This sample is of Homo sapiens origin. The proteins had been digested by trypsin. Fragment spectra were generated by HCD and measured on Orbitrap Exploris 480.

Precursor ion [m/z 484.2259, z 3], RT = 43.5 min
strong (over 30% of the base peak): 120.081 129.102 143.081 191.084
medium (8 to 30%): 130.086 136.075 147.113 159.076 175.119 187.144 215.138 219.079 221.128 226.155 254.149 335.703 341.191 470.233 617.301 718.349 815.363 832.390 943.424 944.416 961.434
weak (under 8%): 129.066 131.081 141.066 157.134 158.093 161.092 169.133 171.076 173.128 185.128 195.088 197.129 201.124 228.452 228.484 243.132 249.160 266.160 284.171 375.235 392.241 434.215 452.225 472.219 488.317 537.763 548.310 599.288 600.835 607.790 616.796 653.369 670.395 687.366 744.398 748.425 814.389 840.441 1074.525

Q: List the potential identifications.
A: SMGTLENTFEGHK 99%

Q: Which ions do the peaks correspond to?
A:
147.113,y1
284.171,y2
341.191,y3
470.233,y4
617.301,y5
718.349,y6
832.390,y7
961.434,y8
1074.525,y9
537.763,y9(2+)
616.796,y11(2+)
219.079,b2
129.102,y1-18
130.086,y1-17
266.160,y2-18
452.225,y4-18
599.288,y5-18
814.389,y7-18
815.363,y7-17
943.424,y8-18
944.416,y8-17
607.790,y11-18(2+)
472.219,b5-18
191.084,a2
120.081,Imm-F

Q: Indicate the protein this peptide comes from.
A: Mis18-binding protein 1 (MIS18BP1, Q6P0N0), residues 695 to 707.

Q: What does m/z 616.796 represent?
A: Ion: y11(2+). m/z: 616.796. Corresponds to the last 11 residues (GTLENTFEGHK), charge 2+.

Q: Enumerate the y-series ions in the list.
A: y1, y2, y3, y4, y5, y6, y7, y8, y9 and y11.